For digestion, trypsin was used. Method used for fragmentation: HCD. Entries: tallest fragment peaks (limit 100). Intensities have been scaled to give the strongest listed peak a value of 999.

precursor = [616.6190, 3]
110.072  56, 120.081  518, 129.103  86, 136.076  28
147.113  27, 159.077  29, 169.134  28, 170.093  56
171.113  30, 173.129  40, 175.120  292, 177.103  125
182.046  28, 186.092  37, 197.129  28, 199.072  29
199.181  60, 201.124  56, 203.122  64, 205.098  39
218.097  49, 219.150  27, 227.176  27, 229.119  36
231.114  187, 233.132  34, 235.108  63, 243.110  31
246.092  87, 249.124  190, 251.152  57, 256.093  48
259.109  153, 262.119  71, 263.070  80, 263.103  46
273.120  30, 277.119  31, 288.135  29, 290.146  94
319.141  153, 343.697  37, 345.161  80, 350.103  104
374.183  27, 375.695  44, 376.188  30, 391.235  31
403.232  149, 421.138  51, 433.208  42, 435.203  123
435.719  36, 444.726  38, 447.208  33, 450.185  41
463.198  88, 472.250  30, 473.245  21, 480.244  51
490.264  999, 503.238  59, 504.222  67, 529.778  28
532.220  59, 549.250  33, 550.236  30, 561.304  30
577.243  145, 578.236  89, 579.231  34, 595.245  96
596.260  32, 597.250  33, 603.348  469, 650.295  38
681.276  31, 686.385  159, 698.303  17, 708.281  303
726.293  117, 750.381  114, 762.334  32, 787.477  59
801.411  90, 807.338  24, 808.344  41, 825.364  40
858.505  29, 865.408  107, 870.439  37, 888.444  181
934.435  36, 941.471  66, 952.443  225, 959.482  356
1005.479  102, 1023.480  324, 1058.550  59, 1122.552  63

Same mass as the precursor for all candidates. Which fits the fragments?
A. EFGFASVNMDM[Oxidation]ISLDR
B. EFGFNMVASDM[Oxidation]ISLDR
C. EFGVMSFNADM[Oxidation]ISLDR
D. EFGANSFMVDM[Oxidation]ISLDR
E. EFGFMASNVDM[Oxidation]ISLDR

B
The counts of b and y ions that match are 10 for A, 15 for B, 10 for C, 10 for D and 10 for E.

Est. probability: 99%
Labelled peaks: 120.08 (F immonium); 159.08 (internal-AS); 171.11 (internal-VA); 173.13 (internal-IS-28); 175.12 (y1); 177.10 (internal-FG-28); 201.12 (internal-IS); 205.10 (internal-FG); 218.10 (internal-NM-28); 229.12 (internal-LD); 246.09 (internal-NM); 249.12 (a2); 259.11 (b2-18); 262.12 (internal-FN); 263.07 (internal-DM[Oxidation]); 273.12 (y2-17); 277.12 (b2); 290.15 (y2); 319.14 (internal-GFN); 343.70 (y6-64(2+)); 345.16 (internal-NMV); 350.10 (internal-SDM[Oxidation]); 375.70 (y6(2+)); 403.23 (y3); 421.14 (internal-ASDM[Oxidation]); 433.21 (y7(2+)); 463.20 (b4-18); 472.25 (y4-18); 490.26 (y4); 503.24 (y9-18(2+)); 577.24 (b5-18); 603.35 (y5); 686.39 (y6-64); 698.30 (a6); 708.28 (b6-18); 726.29 (b6); 750.38 (y6); 801.41 (y7-64); 825.36 (b7); 865.41 (y7); 888.44 (y8-64); 934.44 (y8-18); 952.44 (y8); 959.48 (y9-64); 1005.48 (y9-18); 1023.48 (y9); 1058.55 (y10-64); 1122.55 (y10)